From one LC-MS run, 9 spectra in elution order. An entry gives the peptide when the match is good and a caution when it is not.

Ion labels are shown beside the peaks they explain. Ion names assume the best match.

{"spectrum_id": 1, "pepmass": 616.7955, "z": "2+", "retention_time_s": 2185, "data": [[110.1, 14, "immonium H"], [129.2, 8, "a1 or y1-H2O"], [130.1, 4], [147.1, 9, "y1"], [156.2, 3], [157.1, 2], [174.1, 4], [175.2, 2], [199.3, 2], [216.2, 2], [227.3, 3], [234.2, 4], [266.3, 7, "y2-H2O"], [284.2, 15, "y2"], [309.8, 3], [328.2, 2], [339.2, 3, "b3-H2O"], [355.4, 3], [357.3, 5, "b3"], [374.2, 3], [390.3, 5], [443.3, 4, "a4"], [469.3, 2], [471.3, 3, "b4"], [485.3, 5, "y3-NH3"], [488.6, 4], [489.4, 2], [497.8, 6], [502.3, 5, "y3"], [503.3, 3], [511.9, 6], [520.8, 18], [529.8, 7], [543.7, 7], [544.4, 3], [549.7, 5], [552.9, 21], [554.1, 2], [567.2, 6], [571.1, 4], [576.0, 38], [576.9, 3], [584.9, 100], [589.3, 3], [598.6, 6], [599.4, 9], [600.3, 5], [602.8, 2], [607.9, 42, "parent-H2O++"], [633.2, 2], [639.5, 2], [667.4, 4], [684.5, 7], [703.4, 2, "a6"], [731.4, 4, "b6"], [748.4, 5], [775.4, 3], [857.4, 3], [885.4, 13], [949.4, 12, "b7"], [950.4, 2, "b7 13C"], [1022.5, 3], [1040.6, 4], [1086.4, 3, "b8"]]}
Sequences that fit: {"RAENM[Oxidation]LW[Dioxidation]HK": 0.90}
Chemical formula: C52H81N17O16S
Error: -0.3 ppm
Matched intensity: 29%
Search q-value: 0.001

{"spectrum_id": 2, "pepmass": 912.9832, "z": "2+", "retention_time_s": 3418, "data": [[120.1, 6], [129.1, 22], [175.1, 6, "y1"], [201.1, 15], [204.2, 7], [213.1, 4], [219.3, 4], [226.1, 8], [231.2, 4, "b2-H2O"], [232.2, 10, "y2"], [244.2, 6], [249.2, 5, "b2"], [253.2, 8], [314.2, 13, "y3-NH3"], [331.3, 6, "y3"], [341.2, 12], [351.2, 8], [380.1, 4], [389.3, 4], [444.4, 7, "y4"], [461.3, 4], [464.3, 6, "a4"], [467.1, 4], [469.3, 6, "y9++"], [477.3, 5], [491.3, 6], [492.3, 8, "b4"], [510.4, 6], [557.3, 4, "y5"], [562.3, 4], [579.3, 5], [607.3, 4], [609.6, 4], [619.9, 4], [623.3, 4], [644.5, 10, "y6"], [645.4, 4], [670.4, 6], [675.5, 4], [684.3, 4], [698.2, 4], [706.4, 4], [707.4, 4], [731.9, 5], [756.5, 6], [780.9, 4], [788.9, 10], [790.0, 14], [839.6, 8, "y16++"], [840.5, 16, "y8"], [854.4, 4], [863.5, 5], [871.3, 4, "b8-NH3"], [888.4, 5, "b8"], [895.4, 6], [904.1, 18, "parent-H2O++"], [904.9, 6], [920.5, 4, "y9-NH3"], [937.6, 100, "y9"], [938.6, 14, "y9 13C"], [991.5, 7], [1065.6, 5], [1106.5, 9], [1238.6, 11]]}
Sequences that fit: {"FTNENGN[Ammonia-loss]KPPVSLIVGR": 0.50, "FTNEN[Ammonia-loss]GNKPPVSLIVGR": 0.25}
Too few site-determining ions to place the modification firmly.

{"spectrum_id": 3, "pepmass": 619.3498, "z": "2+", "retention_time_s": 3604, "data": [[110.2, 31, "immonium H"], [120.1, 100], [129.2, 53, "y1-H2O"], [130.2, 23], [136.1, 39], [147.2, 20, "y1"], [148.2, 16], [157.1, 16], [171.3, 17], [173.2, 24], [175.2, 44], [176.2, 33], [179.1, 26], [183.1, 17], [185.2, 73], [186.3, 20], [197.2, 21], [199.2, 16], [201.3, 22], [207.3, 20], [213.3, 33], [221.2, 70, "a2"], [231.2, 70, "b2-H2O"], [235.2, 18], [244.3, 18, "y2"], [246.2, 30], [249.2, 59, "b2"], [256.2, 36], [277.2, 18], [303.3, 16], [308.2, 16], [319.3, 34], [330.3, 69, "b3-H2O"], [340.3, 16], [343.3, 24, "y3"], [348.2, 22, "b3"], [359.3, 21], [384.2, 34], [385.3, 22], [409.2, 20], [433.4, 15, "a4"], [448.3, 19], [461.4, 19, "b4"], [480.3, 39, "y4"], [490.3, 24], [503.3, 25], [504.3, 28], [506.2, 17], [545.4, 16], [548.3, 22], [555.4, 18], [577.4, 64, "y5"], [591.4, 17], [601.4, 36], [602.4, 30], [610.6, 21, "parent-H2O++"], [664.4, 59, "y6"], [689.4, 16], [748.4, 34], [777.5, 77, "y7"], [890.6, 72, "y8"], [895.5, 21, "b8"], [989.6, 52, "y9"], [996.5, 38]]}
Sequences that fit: {"FTVLISPHVN[Ammonia-loss]K": 0.75}

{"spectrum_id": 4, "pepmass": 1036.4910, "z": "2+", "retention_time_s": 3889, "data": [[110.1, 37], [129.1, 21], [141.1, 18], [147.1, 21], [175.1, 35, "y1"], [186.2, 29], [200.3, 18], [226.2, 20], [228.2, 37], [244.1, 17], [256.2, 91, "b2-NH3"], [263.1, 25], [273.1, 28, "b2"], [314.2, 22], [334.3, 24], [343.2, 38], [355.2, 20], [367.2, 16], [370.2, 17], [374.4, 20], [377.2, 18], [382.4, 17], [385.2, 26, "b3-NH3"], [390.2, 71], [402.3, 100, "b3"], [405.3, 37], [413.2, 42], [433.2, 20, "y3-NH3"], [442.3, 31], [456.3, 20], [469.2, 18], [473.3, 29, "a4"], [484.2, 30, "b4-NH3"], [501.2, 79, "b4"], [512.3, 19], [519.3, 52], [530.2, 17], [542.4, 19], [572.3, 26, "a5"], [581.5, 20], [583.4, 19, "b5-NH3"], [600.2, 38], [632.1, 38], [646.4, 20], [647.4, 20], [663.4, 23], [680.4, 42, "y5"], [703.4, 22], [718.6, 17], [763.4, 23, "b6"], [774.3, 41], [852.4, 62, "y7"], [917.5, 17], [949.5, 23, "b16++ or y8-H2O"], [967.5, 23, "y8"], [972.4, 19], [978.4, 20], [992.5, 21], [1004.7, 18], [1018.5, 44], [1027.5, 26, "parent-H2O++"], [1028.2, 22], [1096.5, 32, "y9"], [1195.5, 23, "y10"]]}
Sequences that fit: {"SK[Carbamidomethyl]EVVYNVEDGDVMQFR": 0.70, "[Carbamidomethyl]-SKEVVYNVEDGDVMQFR": 0.05}
Too few site-determining ions to place the modification firmly.

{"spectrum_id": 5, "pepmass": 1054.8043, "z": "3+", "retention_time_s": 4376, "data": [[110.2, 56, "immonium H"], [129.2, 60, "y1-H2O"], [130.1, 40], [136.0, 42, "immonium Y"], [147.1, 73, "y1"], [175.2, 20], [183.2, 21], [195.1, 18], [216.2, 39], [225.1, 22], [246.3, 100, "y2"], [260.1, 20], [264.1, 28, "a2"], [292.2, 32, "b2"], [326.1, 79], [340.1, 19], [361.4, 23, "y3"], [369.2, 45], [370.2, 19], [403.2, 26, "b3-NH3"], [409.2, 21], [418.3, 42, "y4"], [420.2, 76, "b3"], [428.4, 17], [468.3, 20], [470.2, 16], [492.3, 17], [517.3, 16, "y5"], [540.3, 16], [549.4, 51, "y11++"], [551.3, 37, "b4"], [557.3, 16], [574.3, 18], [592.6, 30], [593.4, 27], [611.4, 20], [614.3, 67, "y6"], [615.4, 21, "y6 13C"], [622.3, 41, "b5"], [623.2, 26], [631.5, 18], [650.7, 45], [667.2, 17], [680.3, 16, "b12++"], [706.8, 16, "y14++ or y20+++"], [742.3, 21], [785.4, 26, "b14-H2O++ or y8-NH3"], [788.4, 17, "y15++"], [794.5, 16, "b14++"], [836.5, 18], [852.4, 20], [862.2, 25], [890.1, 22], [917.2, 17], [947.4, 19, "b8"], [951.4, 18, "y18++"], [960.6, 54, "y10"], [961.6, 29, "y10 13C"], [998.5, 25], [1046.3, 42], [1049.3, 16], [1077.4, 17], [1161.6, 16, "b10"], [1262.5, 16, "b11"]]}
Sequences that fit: {"C[Carbamidomethyl]MQMAMHGVDTPIDYLN[Deamidated]SHGTSTPVGDVK": 0.90}
Chemical formula: C132H208N36O46S4
Error: -0.5 ppm
Matched intensity: 54%
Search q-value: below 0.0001

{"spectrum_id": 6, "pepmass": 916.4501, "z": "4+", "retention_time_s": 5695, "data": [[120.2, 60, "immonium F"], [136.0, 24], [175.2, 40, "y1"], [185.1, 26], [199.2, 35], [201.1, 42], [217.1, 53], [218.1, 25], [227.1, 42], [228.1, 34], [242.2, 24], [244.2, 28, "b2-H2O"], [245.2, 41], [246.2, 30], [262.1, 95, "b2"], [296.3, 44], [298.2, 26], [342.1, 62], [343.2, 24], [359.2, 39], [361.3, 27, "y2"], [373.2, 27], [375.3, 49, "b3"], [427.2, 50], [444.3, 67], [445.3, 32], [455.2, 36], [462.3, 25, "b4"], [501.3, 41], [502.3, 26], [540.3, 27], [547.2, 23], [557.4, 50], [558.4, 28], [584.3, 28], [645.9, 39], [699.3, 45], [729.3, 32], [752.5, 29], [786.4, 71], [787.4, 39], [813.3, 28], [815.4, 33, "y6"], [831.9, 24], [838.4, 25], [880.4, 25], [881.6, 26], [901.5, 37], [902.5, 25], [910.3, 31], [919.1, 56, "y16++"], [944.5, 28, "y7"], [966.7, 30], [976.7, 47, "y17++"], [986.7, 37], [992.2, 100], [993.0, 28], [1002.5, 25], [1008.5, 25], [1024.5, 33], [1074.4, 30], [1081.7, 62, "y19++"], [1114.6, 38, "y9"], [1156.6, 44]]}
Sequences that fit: {"FNLSILPEDIEDNPIDGQTHTVVAVETSHEWR as its M+1 isotope": 0.90}
Chemical formula: C161H245N43O55
Matched intensity: 24%
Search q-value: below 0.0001

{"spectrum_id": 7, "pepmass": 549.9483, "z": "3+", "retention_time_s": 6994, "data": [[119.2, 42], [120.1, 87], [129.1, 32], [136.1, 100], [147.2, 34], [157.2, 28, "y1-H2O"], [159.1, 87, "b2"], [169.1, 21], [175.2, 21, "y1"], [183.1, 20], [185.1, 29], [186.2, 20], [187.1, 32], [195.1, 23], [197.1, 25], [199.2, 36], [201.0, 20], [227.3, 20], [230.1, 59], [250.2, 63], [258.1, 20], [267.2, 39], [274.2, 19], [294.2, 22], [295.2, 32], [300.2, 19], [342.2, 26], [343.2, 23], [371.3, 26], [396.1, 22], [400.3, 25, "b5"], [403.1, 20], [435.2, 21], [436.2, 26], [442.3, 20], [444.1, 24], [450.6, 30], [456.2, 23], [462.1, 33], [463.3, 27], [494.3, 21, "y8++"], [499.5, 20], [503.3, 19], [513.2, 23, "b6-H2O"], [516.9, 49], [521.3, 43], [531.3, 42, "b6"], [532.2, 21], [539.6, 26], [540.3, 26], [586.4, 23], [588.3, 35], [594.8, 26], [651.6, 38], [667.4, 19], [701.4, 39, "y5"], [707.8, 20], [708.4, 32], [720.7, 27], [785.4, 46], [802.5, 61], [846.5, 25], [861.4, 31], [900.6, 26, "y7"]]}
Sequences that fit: {"GTSPGMESAKRLQER as its M+1 isotope": 0.65}

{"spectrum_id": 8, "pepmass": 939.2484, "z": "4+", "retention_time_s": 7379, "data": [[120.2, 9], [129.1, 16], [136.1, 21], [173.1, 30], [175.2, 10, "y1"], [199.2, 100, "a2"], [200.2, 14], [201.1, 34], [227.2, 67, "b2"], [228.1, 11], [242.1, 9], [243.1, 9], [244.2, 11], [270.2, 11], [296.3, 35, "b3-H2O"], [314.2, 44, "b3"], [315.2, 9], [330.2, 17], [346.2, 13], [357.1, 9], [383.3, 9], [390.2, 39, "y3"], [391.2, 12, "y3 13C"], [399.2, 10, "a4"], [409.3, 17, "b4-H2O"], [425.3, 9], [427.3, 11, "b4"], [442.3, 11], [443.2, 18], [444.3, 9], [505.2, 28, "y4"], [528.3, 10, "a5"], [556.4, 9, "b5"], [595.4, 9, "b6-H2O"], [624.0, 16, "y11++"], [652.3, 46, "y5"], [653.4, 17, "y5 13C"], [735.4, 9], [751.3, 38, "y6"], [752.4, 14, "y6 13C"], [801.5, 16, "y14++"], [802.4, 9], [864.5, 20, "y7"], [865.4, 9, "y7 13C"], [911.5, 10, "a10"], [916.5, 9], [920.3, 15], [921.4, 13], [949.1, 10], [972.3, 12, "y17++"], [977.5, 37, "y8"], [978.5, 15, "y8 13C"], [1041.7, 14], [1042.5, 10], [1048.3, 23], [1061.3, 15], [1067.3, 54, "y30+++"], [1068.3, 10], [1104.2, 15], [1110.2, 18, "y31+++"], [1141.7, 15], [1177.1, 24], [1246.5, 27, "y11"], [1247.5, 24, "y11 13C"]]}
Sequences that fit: {"LLSLEGPTGALTHGTFTDLLDKLNPGDLLVFN[Deamidated]NTR": 0.75, "LLSLEGPTGALTHGTFTDLLDKLNPGDLLVFNN[Deamidated]TR": 0.15}
Too few site-determining ions to place the modification firmly.

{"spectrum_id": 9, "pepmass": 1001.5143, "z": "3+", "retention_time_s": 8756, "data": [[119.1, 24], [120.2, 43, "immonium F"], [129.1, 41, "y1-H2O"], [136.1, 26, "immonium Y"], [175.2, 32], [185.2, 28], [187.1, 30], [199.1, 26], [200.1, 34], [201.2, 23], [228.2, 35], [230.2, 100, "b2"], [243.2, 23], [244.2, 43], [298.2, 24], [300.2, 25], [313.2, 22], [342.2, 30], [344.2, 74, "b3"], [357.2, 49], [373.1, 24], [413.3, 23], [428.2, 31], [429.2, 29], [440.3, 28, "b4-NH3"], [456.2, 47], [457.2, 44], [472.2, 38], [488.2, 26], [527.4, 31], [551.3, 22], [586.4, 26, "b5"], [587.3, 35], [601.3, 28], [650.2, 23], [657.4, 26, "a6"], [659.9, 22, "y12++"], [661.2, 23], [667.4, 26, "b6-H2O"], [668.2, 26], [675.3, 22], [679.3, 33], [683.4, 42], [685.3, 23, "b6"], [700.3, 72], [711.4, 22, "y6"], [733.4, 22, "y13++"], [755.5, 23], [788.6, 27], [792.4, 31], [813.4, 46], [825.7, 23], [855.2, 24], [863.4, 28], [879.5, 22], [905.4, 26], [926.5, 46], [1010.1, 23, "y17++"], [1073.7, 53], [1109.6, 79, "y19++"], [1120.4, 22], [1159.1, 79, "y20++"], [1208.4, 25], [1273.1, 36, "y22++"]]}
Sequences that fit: {"TQNLEVVAQYQFDFGLRPAISYVQSK as its M+1 isotope": 0.90}
Chemical formula: C137H209N35O41
Matched intensity: 32%

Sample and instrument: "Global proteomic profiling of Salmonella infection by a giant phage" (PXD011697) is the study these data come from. Biological source: Salmonella phage SPN3US. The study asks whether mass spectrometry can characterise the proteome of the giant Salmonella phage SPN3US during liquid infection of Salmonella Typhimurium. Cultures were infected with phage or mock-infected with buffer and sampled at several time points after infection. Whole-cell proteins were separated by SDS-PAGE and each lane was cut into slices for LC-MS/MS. For digestion, trypsin was used. The mass spectrometer used for acquisition was Orbitrap Fusion Lumos. The fragment scans are low resolution (about ±0.5 m/z).